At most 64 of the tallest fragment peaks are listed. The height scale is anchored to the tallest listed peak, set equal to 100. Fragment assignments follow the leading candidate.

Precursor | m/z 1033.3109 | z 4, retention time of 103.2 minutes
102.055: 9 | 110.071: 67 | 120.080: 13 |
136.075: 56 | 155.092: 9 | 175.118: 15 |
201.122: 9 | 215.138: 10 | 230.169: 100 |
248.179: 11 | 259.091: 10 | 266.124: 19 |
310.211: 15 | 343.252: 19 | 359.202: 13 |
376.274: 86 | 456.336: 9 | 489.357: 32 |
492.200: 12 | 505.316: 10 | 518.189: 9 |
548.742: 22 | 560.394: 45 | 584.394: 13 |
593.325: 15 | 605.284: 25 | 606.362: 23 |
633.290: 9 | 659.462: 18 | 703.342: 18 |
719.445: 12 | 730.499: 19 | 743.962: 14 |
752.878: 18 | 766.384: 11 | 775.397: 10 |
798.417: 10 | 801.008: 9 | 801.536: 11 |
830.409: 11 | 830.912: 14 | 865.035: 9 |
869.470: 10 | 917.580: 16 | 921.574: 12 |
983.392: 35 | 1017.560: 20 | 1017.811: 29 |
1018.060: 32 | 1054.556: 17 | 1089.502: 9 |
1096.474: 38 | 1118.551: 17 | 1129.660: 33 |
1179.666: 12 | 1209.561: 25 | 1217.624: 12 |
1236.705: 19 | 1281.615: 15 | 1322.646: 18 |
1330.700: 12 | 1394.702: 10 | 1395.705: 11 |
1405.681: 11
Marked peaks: 102.055 = immonium E; 110.071 = immonium H; 136.075 = immonium Y; 230.169 = cleaved tag; 343.252 = b1; 376.274 = y1; 456.336 = b2; 505.316 = y2; 518.189 = int LC[+57.0215]ED; 584.394 = b3; 606.362 = y3; 719.445 = y4; 743.962 = y9^2; 766.384 = b10^2; 830.409 = b11^2; 830.912 = b11^2 isotope; 917.580 = y6; 1054.556 = b7-CH4SO; 1118.551 = b7; 1129.660 = y8; 1179.666 = y16^2; 1217.624 = b8-CH4SO; 1281.615 = b8; 1322.646 = b19^2; 1330.700 = b9-CH4SO; 1394.702 = b9; 1395.705 = b9 isotope
Putative peptide: [+229.1629]-ILQM[+15.9949]EEEYIHQLC[+57.0215]EDIIQLK[+229.1629]PDVVITEK[+229.1629]
Reliability: firm, 99%
Modified residues: a TMT 6/10/11-plex tag on the N-terminus, oxidation on M4, carbamidomethylation on C13, a TMT 6/10/11-plex tag on K20 and a TMT 6/10/11-plex tag on K28
Formula: C176[13C]12H308N39[15N]3O56S2
Share of listed intensity explained: 50%
Bonds covered: 16 of 27
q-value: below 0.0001
Source protein: T-complex protein 1 subunit gamma (Cct3, P80318)

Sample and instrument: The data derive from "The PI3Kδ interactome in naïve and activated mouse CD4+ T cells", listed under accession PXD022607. Sample organism: Mus musculus. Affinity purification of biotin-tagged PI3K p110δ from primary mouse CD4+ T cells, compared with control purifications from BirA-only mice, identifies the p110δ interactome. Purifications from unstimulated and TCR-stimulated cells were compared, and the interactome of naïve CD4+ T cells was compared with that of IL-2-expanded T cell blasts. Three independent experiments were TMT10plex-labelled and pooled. Protease for the digest: trypsin. Fragmentation by HCD; spectra measured on Q Exactive Plus.